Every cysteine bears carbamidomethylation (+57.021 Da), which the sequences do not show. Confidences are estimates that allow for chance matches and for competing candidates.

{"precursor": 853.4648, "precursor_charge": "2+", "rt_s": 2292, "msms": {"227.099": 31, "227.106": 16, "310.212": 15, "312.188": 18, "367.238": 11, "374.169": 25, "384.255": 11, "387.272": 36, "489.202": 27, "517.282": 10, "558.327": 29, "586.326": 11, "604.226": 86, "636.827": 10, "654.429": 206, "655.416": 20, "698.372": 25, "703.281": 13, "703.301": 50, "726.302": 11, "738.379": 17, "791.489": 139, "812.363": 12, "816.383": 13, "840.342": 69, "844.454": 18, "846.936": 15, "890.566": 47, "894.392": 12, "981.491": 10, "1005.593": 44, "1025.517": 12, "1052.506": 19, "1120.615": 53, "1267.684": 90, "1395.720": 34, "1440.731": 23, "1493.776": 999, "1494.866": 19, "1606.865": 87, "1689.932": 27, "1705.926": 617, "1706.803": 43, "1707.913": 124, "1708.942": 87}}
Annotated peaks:
387.272 y3+ +VIR
654.429 y6+ +PAV
791.489 y7+ +H
890.566 y8+ +V
1005.593 y9+ +D
1120.615 y10+ +D
1267.684 y11+ +F
1493.776 y13+ +PE
1606.865 y14+ +L
310.212 b3+ +VLP
586.326 b5+ +EF
816.383 b7+ +DD
1052.506 b9+ +VH
738.379 y13-H2O++
558.327 a5+
844.454 p-H2O++
1705.926 p+
367.238 PAVV internal
374.169 PEF internal
489.202 PEFD internal
604.226 PEFDD internal
703.301 PEFDDV internal
Best match: VLPEFDDVHPAVVIR 0.99
Mods: none; Theoretical neutral mass: 1704.9199 Da; Error: -2.8 ppm; Explained intensity: 80%; Backbone bonds with an ion: 10 of 14; Protein match: PemK-family protein (CCNA_03255, A0A0H3CBX1); Peptide ends: one end was not made by the enzyme; Order not shown by the fragments: P10-V12, V13-R15

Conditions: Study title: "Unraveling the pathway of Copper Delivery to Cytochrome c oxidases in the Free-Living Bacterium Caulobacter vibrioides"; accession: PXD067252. The material is from Caulobacter vibrioides NA1000. Recorded for this sample: strain: NA1000; material: whole cells. Enzyme: trypsin. Acquired on timsTOF Pro.